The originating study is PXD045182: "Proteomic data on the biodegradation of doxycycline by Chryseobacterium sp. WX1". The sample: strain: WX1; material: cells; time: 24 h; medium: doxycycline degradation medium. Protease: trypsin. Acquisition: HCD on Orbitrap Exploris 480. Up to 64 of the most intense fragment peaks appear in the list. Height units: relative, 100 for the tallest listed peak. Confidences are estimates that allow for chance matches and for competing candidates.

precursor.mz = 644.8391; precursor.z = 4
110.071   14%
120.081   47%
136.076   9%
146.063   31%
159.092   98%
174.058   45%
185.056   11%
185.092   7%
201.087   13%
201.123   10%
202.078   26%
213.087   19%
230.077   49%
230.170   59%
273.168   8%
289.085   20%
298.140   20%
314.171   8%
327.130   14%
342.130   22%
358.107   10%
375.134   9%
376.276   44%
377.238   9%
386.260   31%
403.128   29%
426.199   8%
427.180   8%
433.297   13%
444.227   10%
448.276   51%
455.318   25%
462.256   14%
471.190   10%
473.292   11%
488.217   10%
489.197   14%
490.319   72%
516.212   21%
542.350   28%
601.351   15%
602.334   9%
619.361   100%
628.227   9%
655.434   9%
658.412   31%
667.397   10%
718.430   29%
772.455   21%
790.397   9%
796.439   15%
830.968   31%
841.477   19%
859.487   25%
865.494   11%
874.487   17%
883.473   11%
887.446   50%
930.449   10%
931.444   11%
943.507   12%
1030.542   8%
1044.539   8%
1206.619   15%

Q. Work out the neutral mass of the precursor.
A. In daltons, 2575.327, from (m/z − 1.00728) × 4.

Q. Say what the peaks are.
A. y1 = 376.28; y2 = 490.32; y3 = 619.36; y4 = 718.43; y5 = 865.49; y8 = 1206.62; y10^2+ = 830.97; y11^2+ = 874.49; b1 = 174.06; b2 = 289.09; b3 = 403.13; b4 = 516.21; y2-NH3 = 473.29; y3-H2O = 601.35; y3-NH3 = 602.33; b5-NH3 = 628.23; a1 = 146.06; a3 = 375.13; a4 = 488.22; internal IEA = 314.17; internal PDE = 342.13; internal PDEF = 489.20; internal SPK(tmt) = 542.35; internal LSPK(tmt) = 655.43; internal PK(tmt)PD = 667.40; internal PK(tmt)PDE = 796.44; internal PK(tmt)PDEF = 943.51; immonium F = 120.08; intact tag = 230.17

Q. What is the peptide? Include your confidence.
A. (ac)-MDNIEALSPK(tmt)PDEFVENK(tmt)
Reliability: 99%

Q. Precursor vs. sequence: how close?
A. Theory gives m/z 644.8384; the error is then +1.1 ppm.

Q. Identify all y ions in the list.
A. y1, y2, y3, y4, y5, y8, y10 and y11.